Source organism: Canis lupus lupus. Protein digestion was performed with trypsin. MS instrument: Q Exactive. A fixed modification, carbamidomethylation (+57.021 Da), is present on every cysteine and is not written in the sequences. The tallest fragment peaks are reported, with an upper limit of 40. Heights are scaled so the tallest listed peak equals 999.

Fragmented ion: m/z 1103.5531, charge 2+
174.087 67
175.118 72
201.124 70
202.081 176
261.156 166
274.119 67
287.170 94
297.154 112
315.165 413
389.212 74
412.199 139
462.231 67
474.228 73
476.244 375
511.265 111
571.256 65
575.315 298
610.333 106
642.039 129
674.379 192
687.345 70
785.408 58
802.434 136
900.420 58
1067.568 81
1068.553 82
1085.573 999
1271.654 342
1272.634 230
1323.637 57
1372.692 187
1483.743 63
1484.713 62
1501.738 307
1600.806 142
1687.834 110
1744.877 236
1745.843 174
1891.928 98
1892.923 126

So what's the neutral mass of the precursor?
That works out to 2205.092 Da: (m/z − 1.00728) × 2.

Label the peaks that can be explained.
[(261.156, "y3+"), (389.212, "y4+"), (476.244, "y5+"), (575.315, "y6+"), (674.379, "y7+"), (802.434, "y8+"), (1085.573, "y10+"), (1271.654, "y11+"), (1372.692, "y12+"), (1501.738, "y13+"), (1600.806, "y14+"), (1687.834, "y15+"), (1744.877, "y16+"), (1891.928, "y17+"), (202.081, "b2+"), (315.165, "b3+"), (462.231, "b4+"), (785.408, "y8-NH3+"), (1067.568, "y10-H2O+"), (1068.553, "y10-NH3+"), (1483.743, "y13-H2O+"), (1484.713, "y13-NH3+"), (297.154, "b3-H2O+"), (687.345, "b7-H2O+"), (174.087, "a2+"), (287.170, "a3+"), (201.124, "SL internal"), (412.199, "PWQ internal"), (511.265, "PWQV internal"), (610.333, "PWQVV internal"), (1892.923, "y17+ isotope")]

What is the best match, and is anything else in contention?
NSLFGSVETWPWQVVSQGGK (very high)

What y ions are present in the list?
y3, y4, y5, y6, y7, y8, y10, y11, y12, y13, y14, y15, y16 and y17.

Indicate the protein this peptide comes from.
Heme-binding protein 1 (GPRC5D, A0A8I3PNM0), residues 83 to 102; number of other genes with the same peptide: 4.

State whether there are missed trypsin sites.
No site was missed.